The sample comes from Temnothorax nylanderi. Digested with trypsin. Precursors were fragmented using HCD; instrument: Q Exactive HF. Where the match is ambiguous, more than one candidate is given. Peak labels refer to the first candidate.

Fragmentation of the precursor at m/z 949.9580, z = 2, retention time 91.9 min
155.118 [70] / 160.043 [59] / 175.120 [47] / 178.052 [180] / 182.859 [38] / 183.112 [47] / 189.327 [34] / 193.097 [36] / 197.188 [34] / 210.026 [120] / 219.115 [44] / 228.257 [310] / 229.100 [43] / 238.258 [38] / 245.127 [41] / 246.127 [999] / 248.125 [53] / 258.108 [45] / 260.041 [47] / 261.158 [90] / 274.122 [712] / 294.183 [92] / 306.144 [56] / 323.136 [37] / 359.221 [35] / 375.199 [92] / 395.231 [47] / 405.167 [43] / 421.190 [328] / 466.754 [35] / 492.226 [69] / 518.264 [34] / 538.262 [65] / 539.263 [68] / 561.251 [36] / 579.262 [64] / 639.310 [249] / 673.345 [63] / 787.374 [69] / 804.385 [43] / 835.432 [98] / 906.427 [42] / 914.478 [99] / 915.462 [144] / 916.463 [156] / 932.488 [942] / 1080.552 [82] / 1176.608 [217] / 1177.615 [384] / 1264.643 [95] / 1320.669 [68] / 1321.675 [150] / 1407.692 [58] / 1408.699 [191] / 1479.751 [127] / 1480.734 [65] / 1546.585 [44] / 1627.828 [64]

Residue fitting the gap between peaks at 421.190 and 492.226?
The separation is 71.036, consistent with alanine (A) at residue mass 71.037.

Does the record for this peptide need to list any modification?
Yes. What should be reported: carbamidomethylation on C1.

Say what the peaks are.
y(2): 261.158
y(3): 375.199
y(4): 538.262
y(5): 639.310
y(7): 835.432
y(8): 932.488
y(10): 1176.608
y(12): 1320.669
y(13): 1407.692
b(2): 274.122
b(3): 421.190
b(4): 492.226
b(5): 579.262
y(8)-H2O: 914.478
y(8)-NH3: 915.462
b(5)-H2O: 561.251
a(2): 246.127
internal FA: 219.115
internal PF: 245.127
internal PPV: 294.183
internal FAS: 306.144
internal PPVT: 395.231
y(8)-NH3 13C: 916.463

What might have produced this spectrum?
C(+57.02)IFASGSPFPPVTYNNK
Certainty: very high
Other contenders: -

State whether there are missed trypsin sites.
No, none.